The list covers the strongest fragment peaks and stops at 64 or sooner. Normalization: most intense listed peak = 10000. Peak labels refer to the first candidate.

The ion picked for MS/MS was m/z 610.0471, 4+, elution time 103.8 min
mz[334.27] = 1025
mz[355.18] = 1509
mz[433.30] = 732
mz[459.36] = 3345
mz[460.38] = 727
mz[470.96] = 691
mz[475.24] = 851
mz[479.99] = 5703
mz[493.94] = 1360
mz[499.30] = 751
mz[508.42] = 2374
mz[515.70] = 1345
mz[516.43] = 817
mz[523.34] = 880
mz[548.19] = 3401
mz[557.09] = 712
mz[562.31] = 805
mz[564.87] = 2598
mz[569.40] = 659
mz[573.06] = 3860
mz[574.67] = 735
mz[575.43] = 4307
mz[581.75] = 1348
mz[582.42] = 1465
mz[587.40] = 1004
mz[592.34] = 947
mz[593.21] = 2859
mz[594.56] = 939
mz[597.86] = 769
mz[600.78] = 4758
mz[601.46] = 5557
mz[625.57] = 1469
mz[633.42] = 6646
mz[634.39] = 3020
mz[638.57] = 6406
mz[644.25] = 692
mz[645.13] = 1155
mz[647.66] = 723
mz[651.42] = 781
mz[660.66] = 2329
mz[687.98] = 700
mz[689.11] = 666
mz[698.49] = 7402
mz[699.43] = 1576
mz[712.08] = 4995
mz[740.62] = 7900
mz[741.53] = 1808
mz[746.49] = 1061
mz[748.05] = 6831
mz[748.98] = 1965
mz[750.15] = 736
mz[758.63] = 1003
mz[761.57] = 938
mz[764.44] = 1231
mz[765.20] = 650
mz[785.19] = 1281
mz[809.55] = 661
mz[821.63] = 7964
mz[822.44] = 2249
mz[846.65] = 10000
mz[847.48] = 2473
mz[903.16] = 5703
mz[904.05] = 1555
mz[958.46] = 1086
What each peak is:
y5	459.36
y5 isotope	460.38
b12(3+)	475.24
y9(2+)	479.99
y10(2+)	508.42
b9(2+) or a5	523.34
y11(2+)	581.75
y6	633.42
y6 isotope	634.39
b11(2+) or b6	638.57
y12(2+)	647.66
b17(3+)	660.66
y13-H2O(2+)	687.98
b12(2+)	712.08
b13(2+)	740.62
y7	746.49
b15(2+)	846.65
b16(2+)	903.16
y9	958.46
Hits:
* KLHGDSPYFVMFGPDIC(+71.04)GPGTK (confidence 40%)
Observed mass: 2436.159 Da

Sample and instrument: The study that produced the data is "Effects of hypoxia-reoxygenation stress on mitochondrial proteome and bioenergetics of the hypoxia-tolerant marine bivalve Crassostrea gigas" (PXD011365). Species: Magallana gigas. The sample: material: gill mitochondria; extract: phosphoprotein-enriched mitochondrial proteins. Proteolytic enzyme: trypsin. The fragmentation method was CID. MS2 resolution: low (0.5 m/z tolerance).